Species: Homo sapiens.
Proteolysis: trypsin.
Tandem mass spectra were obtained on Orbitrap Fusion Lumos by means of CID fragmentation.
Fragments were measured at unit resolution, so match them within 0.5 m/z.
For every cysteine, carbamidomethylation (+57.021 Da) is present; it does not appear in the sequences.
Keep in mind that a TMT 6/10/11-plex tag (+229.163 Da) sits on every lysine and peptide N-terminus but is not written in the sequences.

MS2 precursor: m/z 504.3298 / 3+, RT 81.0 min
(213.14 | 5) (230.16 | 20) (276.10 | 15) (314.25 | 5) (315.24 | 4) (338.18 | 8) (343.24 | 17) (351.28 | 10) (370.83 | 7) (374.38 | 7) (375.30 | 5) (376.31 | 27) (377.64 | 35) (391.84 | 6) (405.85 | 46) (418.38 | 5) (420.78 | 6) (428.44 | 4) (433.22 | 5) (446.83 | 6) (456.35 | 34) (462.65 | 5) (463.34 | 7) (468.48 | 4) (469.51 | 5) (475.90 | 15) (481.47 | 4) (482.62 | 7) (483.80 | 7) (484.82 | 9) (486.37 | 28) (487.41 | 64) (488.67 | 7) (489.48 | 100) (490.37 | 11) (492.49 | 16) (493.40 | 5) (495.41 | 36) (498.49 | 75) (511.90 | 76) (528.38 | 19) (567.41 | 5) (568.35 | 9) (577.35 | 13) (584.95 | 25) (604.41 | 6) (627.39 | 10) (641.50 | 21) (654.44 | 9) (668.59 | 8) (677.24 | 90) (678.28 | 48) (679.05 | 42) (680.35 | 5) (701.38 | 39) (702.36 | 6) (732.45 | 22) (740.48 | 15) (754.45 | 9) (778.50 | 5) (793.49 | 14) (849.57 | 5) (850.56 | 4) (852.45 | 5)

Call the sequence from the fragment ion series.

The precursor is at m/z 504.3298, its charge is 3+, and its neutral mass is 1509.968 Da.

In the y series, reading runs from the C-terminus and begins at water plus a proton (19.018):
y1 376.31: +357.29 = K(+229.16)
y2 489.48: +113.17 = L/I
y3 604.41: +114.93 = D
y4 701.38: +96.97 = P
Beyond the last y ion, up to the whole peptide (MH+): 809.59 = a stretch that the mass alone does not identify

b series | from N-terminus | start H+ (1.007):
b1 343.24: +342.23 = L/I with the terminal +229.16
b2 456.35: +113.11 = L/I
b4 654.44: +198.09 = a gap (could be P + T, or V + V, in either order)

From b 654.44, y 701.38 and the neutral mass: 156.16 = R

Partial sequence: LL(198.09 Da)RPDLK. L = Leu or Ile.

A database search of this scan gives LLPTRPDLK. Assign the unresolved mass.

198.09 Da is PT, whose residues add up to 198.100.
The whole peptide comes to 1509.965 Da, against 1509.968 measured.

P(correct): 99%
Peak labels: b_1 at 343.24; y_4²⁺ at 351.28; y_1 at 376.31; b_5²⁺ at 405.85; a_2 at 428.44; b_2 at 456.35; y_2 at 489.48; y_2 13C at 490.37; parent-H2O³⁺ at 498.49; b_7²⁺ at 511.90; y_7²⁺ at 528.38; b_8²⁺ at 568.35; y_8²⁺ at 584.95; y_3 at 604.41; b_4 at 654.44; y_4 at 701.38; y_4 13C at 702.36; b_5-NH3 at 793.49